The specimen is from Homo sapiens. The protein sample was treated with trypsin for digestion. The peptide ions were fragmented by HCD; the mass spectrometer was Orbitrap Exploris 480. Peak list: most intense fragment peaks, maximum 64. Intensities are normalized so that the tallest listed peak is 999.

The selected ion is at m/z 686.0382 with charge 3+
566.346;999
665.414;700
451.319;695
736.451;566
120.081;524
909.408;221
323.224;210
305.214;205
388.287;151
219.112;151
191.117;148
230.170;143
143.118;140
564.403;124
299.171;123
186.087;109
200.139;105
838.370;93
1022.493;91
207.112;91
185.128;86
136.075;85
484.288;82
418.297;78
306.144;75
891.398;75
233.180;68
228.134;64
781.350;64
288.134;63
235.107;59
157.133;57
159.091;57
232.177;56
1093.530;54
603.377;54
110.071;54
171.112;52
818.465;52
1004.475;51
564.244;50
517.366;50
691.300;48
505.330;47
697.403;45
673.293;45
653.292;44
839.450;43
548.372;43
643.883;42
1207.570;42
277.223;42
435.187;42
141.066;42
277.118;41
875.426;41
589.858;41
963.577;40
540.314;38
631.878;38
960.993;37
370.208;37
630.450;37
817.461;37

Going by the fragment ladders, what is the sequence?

The neutral mass is 2055.093 Da for the 3+ precursor at m/z 686.0382.

The y series is read from the C-terminus and starts from water plus a proton (19.018):
y1 451.319: +432.301 = K(+304.21)
y2 566.346: +115.027 = D
y3 665.414: +99.068 = V
y4 736.451: +71.037 = A
y6 963.577: +227.126 = a gap that could be A + R, or L/I + N, or Q + V
From the final y ion to the whole peptide (MH+): 1092.52 = a stretch of undetermined residues

b ladder from the N-terminus, baseline proton = 1.007:
b2 219.112: +218.105 = a gap that could be A + F
b3 306.144: +87.032 = S
b ion 653.292: +347.148 = a stretch of undetermined residues
b ion 781.350: +128.058 = Q
b ion 838.370: +57.020 = G
b ion 909.408: +71.038 = A
b ion 1022.493: +113.085 = L/I
b ion 1093.530: +71.037 = A
b ion 1207.570: +114.040 = N

The complement of y 736.451 lies 113.09 from b 1207.570: L/I

Putting the steps together: <gap 218.105>S<gap 347.148>QGALANLAVDK(tmtpro). This is not a full sequence. Read L as L or I.

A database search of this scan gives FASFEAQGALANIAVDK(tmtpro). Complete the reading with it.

FA weighs 218.106, for the gap of 218.105.
FEA weighs 347.148, for the gap of 347.148.
Total: 2055.096 Da calculated, 2055.093 Da from the precursor.

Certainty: 99%
Peak annotations: 566.346 y2, 665.414 y3, 451.319 y1, 736.451 y4, 120.081 imm(F), 909.408 b9, 305.214 whole tag, 219.112 b2, 191.117 a2, 143.118 int. AV-CO, 299.171 int. LAN, 186.087 int. QG, 200.139 int. NI-CO, 838.370 b8, 1022.493 b10, 207.112 int. SF-CO, 185.128 int. AL, 306.144 b3, 891.398 b9-H2O, 228.134 int. NI, 781.350 b7, 288.134 b3-H2O, 235.107 int. SF, 157.133 int. AL-CO, 1093.530 b11, 171.112 int. AV, 1004.475 b10-H2O, 564.244 b5-H2O, 653.292 b6, 1207.570 b12, 435.187 int. ASFE, 277.118 int. FE, 963.577 y6, 370.208 int. QGAL